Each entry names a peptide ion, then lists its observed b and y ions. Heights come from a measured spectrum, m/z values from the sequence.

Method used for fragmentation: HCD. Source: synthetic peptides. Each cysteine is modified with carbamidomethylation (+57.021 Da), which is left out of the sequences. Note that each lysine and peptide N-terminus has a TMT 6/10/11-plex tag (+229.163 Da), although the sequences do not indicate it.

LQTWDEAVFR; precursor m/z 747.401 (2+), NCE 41
175.119 809 y1
322.187 180 y2
343.254 629 b1
421.256 80 y3
471.313 490 b2
492.293 420 y4
572.361 340 b3
621.336 999 y5
736.362 120 y6
758.440 120 b4
873.467 649 b5
922.442 120 y7
1002.509 490 b6
1023.489 140 y8
1073.547 320 b7
1151.548 130 y9
1172.615 50 b8

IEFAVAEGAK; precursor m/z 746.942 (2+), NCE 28
343.254 889 b1
376.276 500 y1
447.313 170 y2
472.297 889 b2
504.334 999 y3
619.365 480 b3
633.377 460 y4
690.402 669 b4
704.414 889 y5
789.471 679 b5
803.482 390 y6
860.508 270 b6
874.520 290 y7
989.551 340 b7
1021.588 330 y8
1046.572 90 b8
1117.609 120 b9
1150.631 420 y9

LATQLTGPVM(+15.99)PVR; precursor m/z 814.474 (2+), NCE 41
175.119 699 y1
274.187 20 y2
343.254 999 b1
371.240 410 y3
414.291 659 b2
515.339 430 b3
643.398 749 b4
756.482 330 b5
771.418 10 y7
857.529 230 b6
914.551 310 b7
1011.604 20 b8
1110.672 50 b9